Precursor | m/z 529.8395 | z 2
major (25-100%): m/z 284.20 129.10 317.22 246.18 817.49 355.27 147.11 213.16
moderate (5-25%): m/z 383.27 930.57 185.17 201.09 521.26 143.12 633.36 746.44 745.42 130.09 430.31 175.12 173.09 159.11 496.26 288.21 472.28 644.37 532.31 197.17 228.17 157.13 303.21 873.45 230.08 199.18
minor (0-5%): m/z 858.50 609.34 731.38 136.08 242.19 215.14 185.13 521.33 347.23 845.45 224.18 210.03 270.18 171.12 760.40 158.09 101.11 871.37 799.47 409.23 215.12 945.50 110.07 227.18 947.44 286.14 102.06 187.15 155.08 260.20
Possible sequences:
1. KLALTGQSLK | 0.99
Formula: C47H87N13O14
Mass error: +14.1 ppm
Matched intensity: 29%
Cleavages seen: 8 of 9
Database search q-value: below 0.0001
Stretches of unproven order: G6-Q7
Annotated peaks: y1 (147.11), y2 (260.20), y3 (347.23), y5 (532.31), y6 (633.36), y7 (746.44), y8 (817.49), y9 (930.57), b2 (242.19), y1-H2O (129.10), y1-NH3 (130.09), b2-H2O (224.18), a1 (101.11), parent-NH3^2 (521.33)

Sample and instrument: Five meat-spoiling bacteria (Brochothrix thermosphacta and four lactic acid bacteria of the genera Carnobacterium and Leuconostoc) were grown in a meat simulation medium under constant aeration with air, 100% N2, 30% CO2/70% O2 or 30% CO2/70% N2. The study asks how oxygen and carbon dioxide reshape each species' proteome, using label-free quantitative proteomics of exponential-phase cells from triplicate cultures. Conditions of this sample: material: bacterial cells; medium: meat simulation medium; time: exponential growth phase. The proteins had been digested by trypsin. Peptides were fragmented with HCD and the spectra were recorded on Q Exactive HF-X.